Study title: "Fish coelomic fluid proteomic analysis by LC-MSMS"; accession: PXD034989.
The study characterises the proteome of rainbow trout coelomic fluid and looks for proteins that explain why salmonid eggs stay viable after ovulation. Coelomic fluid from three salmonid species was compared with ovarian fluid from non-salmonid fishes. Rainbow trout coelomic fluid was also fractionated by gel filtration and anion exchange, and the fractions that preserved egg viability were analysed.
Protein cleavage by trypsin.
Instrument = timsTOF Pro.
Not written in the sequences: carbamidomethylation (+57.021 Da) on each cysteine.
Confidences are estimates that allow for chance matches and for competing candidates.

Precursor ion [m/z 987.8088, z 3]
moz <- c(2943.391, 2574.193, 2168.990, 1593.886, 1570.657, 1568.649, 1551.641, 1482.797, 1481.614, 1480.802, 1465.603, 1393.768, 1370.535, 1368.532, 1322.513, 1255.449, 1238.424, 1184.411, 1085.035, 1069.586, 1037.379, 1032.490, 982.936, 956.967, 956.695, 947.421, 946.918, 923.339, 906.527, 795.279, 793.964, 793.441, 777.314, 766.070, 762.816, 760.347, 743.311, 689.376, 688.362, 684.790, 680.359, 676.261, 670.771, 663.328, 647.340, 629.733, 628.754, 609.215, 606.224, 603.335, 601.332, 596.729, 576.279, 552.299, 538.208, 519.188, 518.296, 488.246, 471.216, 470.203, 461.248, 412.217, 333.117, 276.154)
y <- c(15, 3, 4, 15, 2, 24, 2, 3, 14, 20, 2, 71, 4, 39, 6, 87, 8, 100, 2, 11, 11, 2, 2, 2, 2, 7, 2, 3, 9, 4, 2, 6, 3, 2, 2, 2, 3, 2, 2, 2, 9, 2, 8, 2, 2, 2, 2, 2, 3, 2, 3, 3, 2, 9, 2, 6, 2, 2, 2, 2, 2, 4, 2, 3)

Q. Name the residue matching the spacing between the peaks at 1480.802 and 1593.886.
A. The match is leucine or isoleucine (L/I): gap 113.084, residue mass 113.084.

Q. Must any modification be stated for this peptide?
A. Yes, the following: oxidation on M10.

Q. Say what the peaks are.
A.
* 1184.411 = b(10)
* 1255.449 = b(11)
* 1393.768 = y(11)
* 1368.532 = b(12)
* 1568.649 = b(14)
* 1480.802 = y(12)
* 1593.886 = y(13)
* 1481.614 = b(13)
* 1069.586 = y(8)
* 1037.379 = b(9)
* 552.299 = y(4)
* 680.359 = y(5)
* 906.527 = y(7)
* 1238.424 = b(11)-NH3
* 519.188 = int EQNM(+15.99)
* 793.441 = y(6)
* 795.279 = b(7)
* 2168.990 = b(19)
* 412.217 = int LSPN
* 923.339 = b(8)
* 601.332 = int PNIYI
* 276.154 = y(2)
* 609.215 = b(5)
* 663.328 = y(5)-NH3
* 518.296 = int YILQ
* 488.246 = int PNIY

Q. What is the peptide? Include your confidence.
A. MPYGCGEQNM(+15.99)AILSPNIYILQYLEK
Est. probability: 98%

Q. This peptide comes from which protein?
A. Alpha-2-macroglobulin-like (LOC109096700, A0A9Q9X6C2, Cyprinus carpio), residues 950 to 974 (other genes whose proteins hold it: 1).

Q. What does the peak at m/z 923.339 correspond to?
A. That peak, m/z 923.339, is b(8): the first 8 residues (MPYGCGEQ), charge 1+.

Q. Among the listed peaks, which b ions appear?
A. b5, b7, b8, b9, b10, b11, b12, b13, b14 and b19.

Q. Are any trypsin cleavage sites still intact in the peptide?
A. No missed cleavages.